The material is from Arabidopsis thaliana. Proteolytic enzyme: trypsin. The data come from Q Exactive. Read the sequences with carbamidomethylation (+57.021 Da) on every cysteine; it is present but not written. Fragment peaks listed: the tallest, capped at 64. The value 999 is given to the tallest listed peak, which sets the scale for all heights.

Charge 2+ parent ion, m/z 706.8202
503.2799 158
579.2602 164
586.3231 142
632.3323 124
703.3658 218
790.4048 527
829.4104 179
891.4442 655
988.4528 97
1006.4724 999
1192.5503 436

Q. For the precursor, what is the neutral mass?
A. Computed: 1411.626 Da. Method: (m/z − 1.00728) × 2.

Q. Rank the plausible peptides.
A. GYWDTSAENIEK (near certain, 99%)

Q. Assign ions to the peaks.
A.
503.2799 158 y4
579.2602 164 ?
586.3231 142 ?
632.3323 124 y5
703.3658 218 y6
790.4048 527 y7
829.4104 179 ?
891.4442 655 y8
988.4528 97 y9-H2O
1006.4724 999 y9
1192.5503 436 y10

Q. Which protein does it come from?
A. Magnesium-chelatase subunit ChlH, chloroplastic (CHLH, Q9FNB0), residues 1353 to 1364.

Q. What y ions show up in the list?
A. y4, y5, y6, y7, y8, y9 and y10.